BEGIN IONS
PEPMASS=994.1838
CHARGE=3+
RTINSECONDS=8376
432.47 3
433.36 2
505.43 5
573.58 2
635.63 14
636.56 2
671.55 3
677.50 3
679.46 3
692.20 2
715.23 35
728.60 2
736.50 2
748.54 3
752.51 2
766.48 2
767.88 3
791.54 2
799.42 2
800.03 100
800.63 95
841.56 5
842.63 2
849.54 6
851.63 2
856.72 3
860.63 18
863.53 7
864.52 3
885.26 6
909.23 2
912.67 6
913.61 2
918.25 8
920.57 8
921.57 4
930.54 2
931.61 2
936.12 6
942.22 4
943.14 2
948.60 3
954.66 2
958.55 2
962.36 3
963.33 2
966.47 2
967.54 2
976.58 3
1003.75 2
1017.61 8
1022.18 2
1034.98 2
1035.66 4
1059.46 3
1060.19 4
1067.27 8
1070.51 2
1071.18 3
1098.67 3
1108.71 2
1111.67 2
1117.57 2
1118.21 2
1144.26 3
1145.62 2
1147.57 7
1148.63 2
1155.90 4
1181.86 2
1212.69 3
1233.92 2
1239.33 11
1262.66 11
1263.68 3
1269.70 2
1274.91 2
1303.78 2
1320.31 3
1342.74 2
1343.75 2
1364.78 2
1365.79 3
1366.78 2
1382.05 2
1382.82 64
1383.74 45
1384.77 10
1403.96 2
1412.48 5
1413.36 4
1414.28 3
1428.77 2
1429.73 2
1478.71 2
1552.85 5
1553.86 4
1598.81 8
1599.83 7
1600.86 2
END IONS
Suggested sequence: (+229.16)-GDIGVGIAGENGLP(+15.99)GP(+15.99)P(+15.99)GPQGPP(+15.99)GYGK(+229.16)
Posterior probability: 70%
Not ruled out: another sequence or form (prob. 30%)
Measured neutral mass: 2979.530 Da
Ions assigned: 635.63 -> b12++ | 671.55 -> b5 | 715.23 -> y12++ | 800.03 -> y14++ | 841.56 -> b7 | 842.63 -> b7 isotope | 856.72 -> y15++ | 863.53 -> y6 | 864.52 -> y6 isotope | 885.26 -> y16++ | 912.67 -> b8 | 913.61 -> b8 isotope | 918.25 -> b18++ | 920.57 -> y7 | 921.57 -> y7 isotope | 942.22 -> y17++ | 1098.67 -> b10 | 1212.69 -> b11 | 1233.92 -> y24++ | 1269.70 -> b12 | 1365.79 -> b13-NH3 | 1366.78 -> b13-NH3 isotope | 1382.82 -> b13 | 1383.74 -> b13 isotope | 1428.77 -> y12 | 1429.73 -> y12 isotope | 1552.85 -> b15 | 1553.86 -> b15 isotope | 1598.81 -> y14 | 1599.83 -> y14 isotope

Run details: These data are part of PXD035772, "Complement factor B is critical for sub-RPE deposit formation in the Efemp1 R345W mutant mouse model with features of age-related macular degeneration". Organism: Mus musculus. Proteolytic enzyme: trypsin. These are CID spectra acquired on Orbitrap Fusion Lumos. The fragment scans are low resolution (about ±0.5 m/z).